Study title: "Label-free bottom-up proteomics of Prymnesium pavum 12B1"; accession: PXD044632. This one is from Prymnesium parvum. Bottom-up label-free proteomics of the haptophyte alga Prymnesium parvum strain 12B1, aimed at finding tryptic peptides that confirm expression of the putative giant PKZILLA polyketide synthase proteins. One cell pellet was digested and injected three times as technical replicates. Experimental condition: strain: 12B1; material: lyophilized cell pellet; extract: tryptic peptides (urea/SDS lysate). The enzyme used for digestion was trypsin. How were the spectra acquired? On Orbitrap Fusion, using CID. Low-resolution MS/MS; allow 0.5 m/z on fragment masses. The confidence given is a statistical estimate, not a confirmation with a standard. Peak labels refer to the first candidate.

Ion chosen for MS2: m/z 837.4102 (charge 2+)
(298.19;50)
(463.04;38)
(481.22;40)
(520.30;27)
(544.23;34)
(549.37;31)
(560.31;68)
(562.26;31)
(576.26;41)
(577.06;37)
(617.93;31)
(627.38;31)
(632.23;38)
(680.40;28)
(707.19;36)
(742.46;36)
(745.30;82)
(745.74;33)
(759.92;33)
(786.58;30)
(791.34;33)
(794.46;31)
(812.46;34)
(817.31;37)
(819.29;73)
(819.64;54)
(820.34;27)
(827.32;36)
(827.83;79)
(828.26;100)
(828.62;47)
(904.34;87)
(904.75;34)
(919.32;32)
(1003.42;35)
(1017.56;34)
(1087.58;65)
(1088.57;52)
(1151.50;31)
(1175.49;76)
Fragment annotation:
904.34  y11
1017.56  y12
1175.49  y14
827.32  b9
481.22  b5-H2O
828.26  p-H2O²⁺
Top candidate: GIQTVASLGGDGGGGGGWK
Probability: 0.90
Modified residues: none
Precursor mass error: -6.6 ppm
Matched intensity: 21%
Source protein: Dolichyl-diphosphooligosaccharide--protein glycosyltransferase subunit 1 (AB1Y20_012009, A0AB34IQ38)
Order not shown by the fragments: G1-V5, A6-S7, G10-K19